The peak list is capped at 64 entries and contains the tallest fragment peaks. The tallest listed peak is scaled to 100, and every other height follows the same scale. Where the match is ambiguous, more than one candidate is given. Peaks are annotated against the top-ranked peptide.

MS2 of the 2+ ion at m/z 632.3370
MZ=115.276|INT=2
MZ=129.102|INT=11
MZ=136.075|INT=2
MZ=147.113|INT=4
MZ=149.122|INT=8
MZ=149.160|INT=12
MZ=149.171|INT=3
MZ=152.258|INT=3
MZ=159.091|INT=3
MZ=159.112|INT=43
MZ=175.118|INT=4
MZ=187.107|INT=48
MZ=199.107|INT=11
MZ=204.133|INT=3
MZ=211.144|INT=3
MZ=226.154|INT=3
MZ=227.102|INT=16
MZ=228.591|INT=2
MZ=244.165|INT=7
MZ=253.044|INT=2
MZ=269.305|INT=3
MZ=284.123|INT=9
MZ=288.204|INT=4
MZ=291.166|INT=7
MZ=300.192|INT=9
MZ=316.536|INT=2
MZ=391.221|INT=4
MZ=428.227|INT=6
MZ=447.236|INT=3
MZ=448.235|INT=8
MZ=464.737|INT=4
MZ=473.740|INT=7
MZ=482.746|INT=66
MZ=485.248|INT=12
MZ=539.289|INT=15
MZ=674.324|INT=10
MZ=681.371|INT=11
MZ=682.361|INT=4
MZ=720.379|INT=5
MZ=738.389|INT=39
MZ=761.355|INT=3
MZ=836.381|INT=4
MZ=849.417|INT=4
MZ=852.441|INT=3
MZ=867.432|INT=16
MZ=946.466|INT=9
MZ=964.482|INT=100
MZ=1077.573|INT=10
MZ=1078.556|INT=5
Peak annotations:
147.11  y1
204.13  y2
291.17  y3
428.23  y4
485.25  y5
681.37  y7
738.39  y8
867.43  y9
964.48  y10
482.75  y10 2+
1077.57  y11
539.29  y11 2+
187.11  b2
300.19  b3
129.10  y1-H2O
720.38  y8-H2O
849.42  y9-H2O
946.47  y10-H2O
473.74  y10-H2O 2+
159.11  a2
199.11  internal-PE-CO
211.14  internal-LP
227.10  internal-PE
284.12  internal-PEG
Candidate: SVLPEGPVGHSGK (99%)
Modified residues: none; Theoretical neutral mass: 1262.6619 Da; Explained intensity: 81%; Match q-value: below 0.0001; Organism: Homo sapiens; Observed mass: 1262.659 Da; Order not fixed by the main ion series: S1-V2, P7-V8

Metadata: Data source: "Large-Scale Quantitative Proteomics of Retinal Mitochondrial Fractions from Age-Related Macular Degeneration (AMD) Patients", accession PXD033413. The sample is from Homo sapiens. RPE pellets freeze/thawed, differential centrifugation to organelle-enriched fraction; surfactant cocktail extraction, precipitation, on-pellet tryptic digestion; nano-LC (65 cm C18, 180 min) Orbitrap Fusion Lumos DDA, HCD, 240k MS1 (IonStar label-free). The sample: material: retinal pigment epithelium, organelle-enriched fraction; clinical group: early AMD (Minnesota Grading System stage 2). Enzyme: trypsin. Instrument used: Orbitrap Fusion Lumos.